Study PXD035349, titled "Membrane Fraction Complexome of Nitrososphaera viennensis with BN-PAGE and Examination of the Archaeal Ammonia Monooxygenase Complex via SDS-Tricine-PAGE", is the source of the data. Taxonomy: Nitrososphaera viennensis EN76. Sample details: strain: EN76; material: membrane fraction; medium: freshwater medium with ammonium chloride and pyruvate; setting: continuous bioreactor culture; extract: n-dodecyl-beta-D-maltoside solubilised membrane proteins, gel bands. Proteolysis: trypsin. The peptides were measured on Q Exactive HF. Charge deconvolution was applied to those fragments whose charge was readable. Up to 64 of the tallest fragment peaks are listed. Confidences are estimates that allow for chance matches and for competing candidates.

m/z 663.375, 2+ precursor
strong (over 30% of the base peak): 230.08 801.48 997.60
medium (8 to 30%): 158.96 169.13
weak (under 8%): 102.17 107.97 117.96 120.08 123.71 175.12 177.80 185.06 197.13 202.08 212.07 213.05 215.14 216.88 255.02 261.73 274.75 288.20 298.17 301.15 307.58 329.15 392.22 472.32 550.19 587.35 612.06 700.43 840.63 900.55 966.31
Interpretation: DNVPVTIDAILR
Reliability: 99%
Alternatives: nothing close
Monoisotopic mass: 1324.7351 Da; Cleavages seen: 9 of 11; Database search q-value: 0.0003; From protein: Stomatin-like protein (NVIE_014050, A0A060HG84); Neutral mass: 1324.735 Da; Stretches of unproven order: D1-N2, A9-I10
Peaks accounted for: y1 at 175.12; y2 at 288.20; y4 at 472.32; y5 at 587.35; y6 at 700.43; y7 at 801.48; y8 at 900.55; y9 at 997.60; b2 at 230.08; b3 at 329.15; b2-H2O at 212.07; b2-NH3 at 213.05; a2 at 202.08; a3 at 301.15; int. VP-CO at 169.13; int. VP at 197.13; int. TI at 215.14; int. PVT at 298.17